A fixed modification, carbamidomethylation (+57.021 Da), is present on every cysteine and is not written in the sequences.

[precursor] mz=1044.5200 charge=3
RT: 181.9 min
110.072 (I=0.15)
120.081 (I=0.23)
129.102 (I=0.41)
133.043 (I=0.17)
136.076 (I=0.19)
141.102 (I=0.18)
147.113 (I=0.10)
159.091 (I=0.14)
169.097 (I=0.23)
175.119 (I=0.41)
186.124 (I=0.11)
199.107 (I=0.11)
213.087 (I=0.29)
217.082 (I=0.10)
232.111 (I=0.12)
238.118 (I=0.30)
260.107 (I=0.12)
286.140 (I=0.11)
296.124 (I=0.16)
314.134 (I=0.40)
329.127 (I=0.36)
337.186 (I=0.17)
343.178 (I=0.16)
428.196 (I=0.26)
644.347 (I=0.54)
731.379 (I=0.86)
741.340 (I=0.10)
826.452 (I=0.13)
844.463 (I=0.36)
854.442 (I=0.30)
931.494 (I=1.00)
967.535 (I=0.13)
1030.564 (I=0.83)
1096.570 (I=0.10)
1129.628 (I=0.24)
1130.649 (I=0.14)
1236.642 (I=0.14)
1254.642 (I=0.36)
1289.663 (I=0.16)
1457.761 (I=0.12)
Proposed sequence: [Carbamyl]-MGVEAVM[Oxidation]ALLEGTPDTPACVVSLSGNQAVR
Chance of being right: 0.80
Next best: [Carbamyl]-M[Oxidation]GVEAVMALLEGTPDTPACVVSLSGNQAVR, probability 0.10
These differ only in where the modification sits.
From protein: ATP-dependent 6-phosphofructokinase, muscle type (PFKM, P08237)
Protein positions: 316-345
Taxon: Homo sapiens
Observed mass: 3130.538 Da
Identified fragments (first sequence):
110.072 (I=0.15) "none"
120.081 (I=0.23) "none"
129.102 (I=0.41) "none"
133.043 (I=0.17) "imm C(cam)"
136.076 (I=0.19) "none"
141.102 (I=0.18) "internal PA-CO"
147.113 (I=0.10) "none"
159.091 (I=0.14) "none"
169.097 (I=0.23) "internal PA"
175.119 (I=0.41) "y1"
186.124 (I=0.11) "none"
199.107 (I=0.11) "internal TP"
213.087 (I=0.29) "internal PD"
217.082 (I=0.10) "internal DT"
232.111 (I=0.12) "internal CV-CO"
238.118 (I=0.30) "none"
260.107 (I=0.12) "internal CV"
286.140 (I=0.11) "internal GVE"
296.124 (I=0.16) "internal TPD-H2O"
314.134 (I=0.40) "internal TPD"
329.127 (I=0.36) "internal PAC"
337.186 (I=0.17) "none"
343.178 (I=0.16) "none"
428.196 (I=0.26) "internal PACV"
644.347 (I=0.54) "y6"
731.379 (I=0.86) "y7"
741.340 (I=0.10) "none"
826.452 (I=0.13) "y8-H2O"
844.463 (I=0.36) "y8"
854.442 (I=0.30) "none"
931.494 (I=1.00) "y9"
967.535 (I=0.13) "none"
1030.564 (I=0.83) "y10"
1096.570 (I=0.10) "none"
1129.628 (I=0.24) "y11"
1130.649 (I=0.14) "none"
1236.642 (I=0.14) "none"
1254.642 (I=0.36) "none"
1289.663 (I=0.16) "y12"
1457.761 (I=0.12) "y14"

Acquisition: Sample source (organism): Homo sapiens. Sample conditions: strain: ZR-75-1; material: cultured breast cancer cells; health: breast carcinoma cell line; method: label-free LC-MS/MS, Q Exactive. Proteolysis was carried out with trypsin. The technique used to fragment the peptides was HCD.